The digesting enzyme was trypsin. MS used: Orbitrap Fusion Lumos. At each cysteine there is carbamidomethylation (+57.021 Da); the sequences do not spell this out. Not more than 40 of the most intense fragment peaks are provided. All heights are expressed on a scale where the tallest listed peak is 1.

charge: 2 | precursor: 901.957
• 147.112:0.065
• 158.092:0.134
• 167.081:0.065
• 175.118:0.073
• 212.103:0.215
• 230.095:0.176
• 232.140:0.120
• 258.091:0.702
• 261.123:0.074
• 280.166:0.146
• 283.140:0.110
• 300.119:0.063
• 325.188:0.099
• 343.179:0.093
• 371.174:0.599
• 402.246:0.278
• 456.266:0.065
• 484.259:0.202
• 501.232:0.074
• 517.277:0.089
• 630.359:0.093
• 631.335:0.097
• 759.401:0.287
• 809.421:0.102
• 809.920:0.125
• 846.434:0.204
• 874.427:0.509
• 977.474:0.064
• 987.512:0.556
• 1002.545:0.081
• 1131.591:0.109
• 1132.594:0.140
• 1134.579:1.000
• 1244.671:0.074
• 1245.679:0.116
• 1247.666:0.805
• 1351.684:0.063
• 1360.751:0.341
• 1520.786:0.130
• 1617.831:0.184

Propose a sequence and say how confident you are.
  NAPCILFIDEIDAVGR (99%)

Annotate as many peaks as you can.
y(10) = 1134.579; y(11) = 1247.666; int(PC) = 258.091; int(PCI) = 371.174; y(9) = 987.512; y(8) = 874.427; y(12) = 1360.751; y(7) = 759.401; y(4) = 402.246; int(PCIL) = 484.259; y(14) = 1617.831; int(PC-CO) = 230.095; a(2) = 158.092; y(13) = 1520.786; y(14)++ isotope = 809.920; y(2) = 232.140; b(3) = 283.140; y(14)++ = 809.421; y(6) = 630.359; y(5) = 517.277; y(1) = 175.118

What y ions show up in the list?
y1, y2, y4, y5, y6, y7, y8, y9, y10, y11, y12, y13 and y14.

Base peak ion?
Ion y(10) is the peak at m/z 1134.579: the last 10 residues (FIDEIDAVGR), charge 1+.

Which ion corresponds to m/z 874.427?
m/z 874.427 = y(8); the last 8 residues (DEIDAVGR), charge 1+.